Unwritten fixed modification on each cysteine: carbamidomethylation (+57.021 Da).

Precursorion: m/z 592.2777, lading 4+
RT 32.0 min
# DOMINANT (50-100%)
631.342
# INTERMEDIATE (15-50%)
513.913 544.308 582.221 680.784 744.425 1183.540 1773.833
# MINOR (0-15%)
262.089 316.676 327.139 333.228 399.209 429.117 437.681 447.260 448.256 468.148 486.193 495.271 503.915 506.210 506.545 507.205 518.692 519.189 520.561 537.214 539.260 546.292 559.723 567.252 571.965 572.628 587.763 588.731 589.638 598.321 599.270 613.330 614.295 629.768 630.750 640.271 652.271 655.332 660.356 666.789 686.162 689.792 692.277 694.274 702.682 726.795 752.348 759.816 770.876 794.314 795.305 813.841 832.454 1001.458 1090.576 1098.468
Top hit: TCNNYNHCVLTSASISPDGKK (good, 90%)
Mass error: +1.1 ppm
Matched intensity: 40%
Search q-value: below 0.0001
Source protein: Uncharacterized protein (SAMN05444388_102506, A0A1M5JFT4)
Protein positions: 207-227
Annotation: 447.260 = y4, 544.308 = y5, 631.342 = y6, 744.425 = y7, 495.271 = y10^2, 1090.576 = y11, 571.965 = y16^3, 262.089 = b2, 582.221 = b9^2, 613.330 = y6-H2O, 629.768 = b10-H2O^2, 680.784 = b11-NH3^2, 759.816 = b13-NH3^2

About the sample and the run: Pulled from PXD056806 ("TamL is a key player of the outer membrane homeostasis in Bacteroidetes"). The analysed material came from Flavobacterium johnsoniae. Protease for the digest: trypsin. Instrument = timsTOF Pro.